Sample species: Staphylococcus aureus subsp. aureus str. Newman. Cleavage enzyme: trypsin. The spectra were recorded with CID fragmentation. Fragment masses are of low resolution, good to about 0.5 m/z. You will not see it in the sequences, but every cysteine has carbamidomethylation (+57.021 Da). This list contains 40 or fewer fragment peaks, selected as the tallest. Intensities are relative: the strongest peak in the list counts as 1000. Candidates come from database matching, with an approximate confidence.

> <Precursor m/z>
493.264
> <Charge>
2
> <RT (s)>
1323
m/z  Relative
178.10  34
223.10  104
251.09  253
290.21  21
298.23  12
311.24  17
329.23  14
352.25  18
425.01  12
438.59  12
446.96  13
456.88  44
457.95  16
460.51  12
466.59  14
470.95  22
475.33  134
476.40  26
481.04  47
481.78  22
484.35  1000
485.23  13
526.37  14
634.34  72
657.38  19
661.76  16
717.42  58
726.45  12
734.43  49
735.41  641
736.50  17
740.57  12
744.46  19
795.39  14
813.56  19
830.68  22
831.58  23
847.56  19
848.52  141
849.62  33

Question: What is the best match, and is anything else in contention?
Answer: HLTGTFSSK(+8)
ID confidence: very strong, 99%

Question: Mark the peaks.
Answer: 223.10 a2 | 251.09 b2 | 484.35 prec-H2O++ | 634.34 y6 | 717.42 y7-H2O | 735.41 y7 | 736.50 y7 isotope | 744.46 b7 | 848.52 y8 | 849.62 y8 isotope

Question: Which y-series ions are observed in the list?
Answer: y6, y7 and y8.